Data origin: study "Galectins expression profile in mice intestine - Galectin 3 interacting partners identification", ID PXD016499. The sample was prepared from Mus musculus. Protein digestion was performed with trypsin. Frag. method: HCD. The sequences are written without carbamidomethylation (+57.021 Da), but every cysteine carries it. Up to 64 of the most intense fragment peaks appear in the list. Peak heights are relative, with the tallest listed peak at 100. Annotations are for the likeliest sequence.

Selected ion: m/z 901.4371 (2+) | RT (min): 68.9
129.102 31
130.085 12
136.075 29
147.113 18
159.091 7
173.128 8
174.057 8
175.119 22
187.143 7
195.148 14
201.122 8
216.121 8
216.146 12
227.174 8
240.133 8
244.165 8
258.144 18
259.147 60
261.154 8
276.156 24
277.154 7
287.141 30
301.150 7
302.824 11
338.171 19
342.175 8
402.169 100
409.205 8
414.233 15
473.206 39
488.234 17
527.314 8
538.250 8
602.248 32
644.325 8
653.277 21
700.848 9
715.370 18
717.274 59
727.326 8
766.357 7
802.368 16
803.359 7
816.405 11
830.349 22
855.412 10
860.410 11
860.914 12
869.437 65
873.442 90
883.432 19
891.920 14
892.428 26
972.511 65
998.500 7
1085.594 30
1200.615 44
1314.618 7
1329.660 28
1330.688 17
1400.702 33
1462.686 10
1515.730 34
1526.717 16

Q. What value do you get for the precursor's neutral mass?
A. The value is 1800.860 Da, the product of (m/z − 1.00728) and 2.

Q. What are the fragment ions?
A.
y1-H2O 129.10
y1-NH3 130.09
y1 147.11
b1 174.06
y2-H2O 258.14
a2 259.15
y2 276.16
b2 287.14
b3-CH4SO 338.17
b3 402.17
b4-CH4SO 409.21
b4 473.21
y4 488.23
b5-CH4SO 538.25
b5 602.25
y5 644.33
b6-CH4SO 653.28
y13++ 700.85
y6 715.37
b6 717.27
b7-CH4SO 766.36
a7 802.37
b7 830.35
p-CH4SO++ 869.44
y8 873.44
p-H2O++ 892.43
y9 972.51
y10 1085.59
y11 1200.62
b12 1314.62
y12 1329.66
y13 1400.70
y14 1515.73
b14 1526.72

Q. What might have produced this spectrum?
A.
1. (+26)-M(ox)LDAEDIVGTARPDEK 0.90